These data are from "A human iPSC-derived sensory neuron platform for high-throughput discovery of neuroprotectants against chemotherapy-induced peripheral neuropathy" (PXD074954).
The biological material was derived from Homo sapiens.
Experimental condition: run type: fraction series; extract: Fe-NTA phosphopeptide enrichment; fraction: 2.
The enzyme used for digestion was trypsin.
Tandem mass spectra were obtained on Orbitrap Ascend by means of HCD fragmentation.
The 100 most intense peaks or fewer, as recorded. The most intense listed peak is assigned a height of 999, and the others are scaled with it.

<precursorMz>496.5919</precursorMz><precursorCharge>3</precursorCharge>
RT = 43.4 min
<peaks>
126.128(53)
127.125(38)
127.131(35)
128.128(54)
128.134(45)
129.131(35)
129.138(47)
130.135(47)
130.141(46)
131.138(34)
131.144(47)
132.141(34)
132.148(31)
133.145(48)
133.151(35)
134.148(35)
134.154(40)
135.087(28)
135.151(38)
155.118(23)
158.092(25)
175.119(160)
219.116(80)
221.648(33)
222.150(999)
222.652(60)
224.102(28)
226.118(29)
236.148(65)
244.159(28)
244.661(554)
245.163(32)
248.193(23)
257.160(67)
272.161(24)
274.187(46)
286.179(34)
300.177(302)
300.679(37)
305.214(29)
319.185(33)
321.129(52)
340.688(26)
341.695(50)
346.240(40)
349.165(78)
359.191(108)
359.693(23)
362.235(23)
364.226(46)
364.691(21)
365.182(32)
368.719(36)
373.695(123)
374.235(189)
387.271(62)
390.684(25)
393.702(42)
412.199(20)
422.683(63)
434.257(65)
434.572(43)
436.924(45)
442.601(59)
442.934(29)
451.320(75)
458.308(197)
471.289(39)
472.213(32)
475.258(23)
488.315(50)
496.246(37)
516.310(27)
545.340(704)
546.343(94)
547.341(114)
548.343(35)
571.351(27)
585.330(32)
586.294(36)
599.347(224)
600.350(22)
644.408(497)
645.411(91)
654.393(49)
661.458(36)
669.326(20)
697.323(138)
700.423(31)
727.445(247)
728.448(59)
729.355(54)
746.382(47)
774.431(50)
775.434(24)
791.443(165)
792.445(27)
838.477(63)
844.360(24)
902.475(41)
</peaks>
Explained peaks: y1 +R at 175.119 | y2 +V at 274.187 | y3 +I at 387.271 | y4 +A at 458.308 | y5 +S at 545.340 | y6 +V at 644.408 | y7 +M(ox) at 791.443 | b1 +(tmtpro)-S(ph) at 472.213 | b3 +PQ at 697.323 | b4 +M(ox) at 844.360 | y1-NH3 at 158.092 | y2-NH3 at 257.160 | y7-CH4SO at 727.445 | y8-NH3 at 902.475 | b2-H3PO4 at 471.289 | b3-H3PO4 at 599.347 | b4-H3PO4 at 746.382 | a3 at 669.326 | prec-CH4SO 3+ at 475.258 | internal SAI at 272.161 | tag ion at 305.214 | tag reporter at 126.128 | tag reporter at 127.125 | tag reporter at 127.131 | tag reporter at 128.128 | tag reporter at 128.134 | tag reporter at 129.131 | tag reporter at 129.138 | tag reporter at 130.135 | tag reporter at 130.141 | tag reporter at 131.138 | tag reporter at 131.144 | tag reporter at 132.141 | tag reporter at 132.148 | tag reporter at 133.145 | tag reporter at 133.151 | tag reporter at 134.148 | tag reporter at 134.154 | tag reporter at 135.151 | y5 M+1 at 546.343 | b3-H3PO4 M+1 at 600.350 | y6 M+1 at 645.411 | y7-CH4SO M+1 at 728.448 | y7 M+1 at 792.445
Peptide call: (tmtpro)-S(ph)PQM(ox)VSAIVR, probability 99%
Modified residues: a TMTpro tag on the N-terminus, phosphorylation on S1 and oxidation on M4
Monoisotopic mass: 1486.7540 Da
Mass error: -0.1 ppm
Explained intensity: 47%
Bonds covered: 8 of 9
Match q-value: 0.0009
Source protein: Catenin beta-1 (CTNNB1, P35222)
Position in protein: 191-200
Protein's organism: Homo sapiens